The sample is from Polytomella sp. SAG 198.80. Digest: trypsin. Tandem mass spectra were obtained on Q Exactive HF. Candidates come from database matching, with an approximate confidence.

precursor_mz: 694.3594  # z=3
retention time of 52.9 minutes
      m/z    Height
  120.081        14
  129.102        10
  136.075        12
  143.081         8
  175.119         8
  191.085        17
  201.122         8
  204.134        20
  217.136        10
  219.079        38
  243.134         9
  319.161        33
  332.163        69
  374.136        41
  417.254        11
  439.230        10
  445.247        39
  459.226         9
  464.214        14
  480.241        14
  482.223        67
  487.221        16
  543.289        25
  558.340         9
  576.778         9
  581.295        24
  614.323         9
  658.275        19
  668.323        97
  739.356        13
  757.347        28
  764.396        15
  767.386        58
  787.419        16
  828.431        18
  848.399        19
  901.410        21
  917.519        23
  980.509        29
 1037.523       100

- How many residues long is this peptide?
  19 residues.

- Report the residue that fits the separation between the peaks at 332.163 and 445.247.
  The peaks are 113.084 apart, matching leucine or isoleucine (L/I) with residue mass 113.084.

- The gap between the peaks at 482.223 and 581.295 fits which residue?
  Here the gap is 99.072, a match for valine (V) with its residue mass of 99.068.

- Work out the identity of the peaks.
  - y1-H2O, 129.102
- immonium Y, 136.075
- a2, 191.085
- y2, 204.134
- b2, 219.079
- y3, 319.161
- b3, 332.163
- internal-PEM[Oxidation], 374.136
- a4, 417.254
- b4, 445.247
- y4-H2O, 464.214
- y4, 482.223
- internal-IPEM[Oxidation], 487.221
- y5, 581.295
- y6, 668.323
- y7, 767.386
- y9, 980.509
- y10, 1037.523

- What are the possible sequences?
  SMLIIPEM[Oxidation]IGNVVSVYN[Deamidated]GK
Confidence: 0.98

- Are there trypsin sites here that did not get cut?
  Missed sites: 0.

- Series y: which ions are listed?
  y2, y3, y4, y5, y6, y7, y9 and y10.

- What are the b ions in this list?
  b2, b3 and b4.